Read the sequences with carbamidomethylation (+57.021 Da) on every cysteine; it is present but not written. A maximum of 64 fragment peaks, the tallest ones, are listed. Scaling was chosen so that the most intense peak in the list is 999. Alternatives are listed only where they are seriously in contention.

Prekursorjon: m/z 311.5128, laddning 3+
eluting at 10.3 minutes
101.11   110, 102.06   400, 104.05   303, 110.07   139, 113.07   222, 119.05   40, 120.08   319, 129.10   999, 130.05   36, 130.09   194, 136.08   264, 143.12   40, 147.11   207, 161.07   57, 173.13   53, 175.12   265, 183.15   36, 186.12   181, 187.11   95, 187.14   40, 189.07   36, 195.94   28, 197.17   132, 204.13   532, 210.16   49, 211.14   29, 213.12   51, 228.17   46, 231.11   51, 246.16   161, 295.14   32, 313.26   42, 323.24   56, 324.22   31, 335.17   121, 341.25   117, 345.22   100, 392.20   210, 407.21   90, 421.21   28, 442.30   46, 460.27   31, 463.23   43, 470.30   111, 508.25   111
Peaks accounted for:
147.11: y1
204.13: y2
335.17: y3
392.20: y4
463.23: y5
228.17: b2
341.25: b3
470.30: b4
129.10: y1-18
130.09: y1-17
186.12: y2-18
187.11: y2-17
210.16: b2-18
211.14: b2-17
323.24: b3-18
101.11: a1
313.26: a3
442.30: a4
102.06: immonium E
104.05: immonium M
Candidate peptides:
#1 KVLEAGMGK | 99%
Modifications: none
Precursor mass error: +0.5 ppm
Intensity explained: 62%
Backbone bonds with an ion: 7 of 8
Source protein: Protein deacetylase HDAC6 (HDAC6, Q9UBN7)
Position in protein: 873-881
Species: Homo sapiens
Observed mass: 931.517 Da
Residues the ladder does not order: K1-V2

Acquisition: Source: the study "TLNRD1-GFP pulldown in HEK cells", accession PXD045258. The sample was obtained from Homo sapiens. Affinity purification of GFP-tagged TLNRD1 versus GFP alone from transiently transfected HEK293T cells to identify TLNRD1 binding partners. Three biological replicates per bait were analysed by LC-MS/MS. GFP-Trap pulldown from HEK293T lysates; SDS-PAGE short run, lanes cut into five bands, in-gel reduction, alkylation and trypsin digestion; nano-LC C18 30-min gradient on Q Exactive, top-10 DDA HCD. Recorded for this sample: strain: HEK293T; material: cell lysate; genotype: transient expression of GFP-TLNRD1; treatment: GFP-TLNRD1 bait; medium: DMEM with 10% fetal bovine serum; extract: GFP-Trap pulldown. The peptides come from proteins digested with trypsin. Instrument used: Orbitrap Fusion Lumos. Fragmentation used: HCD.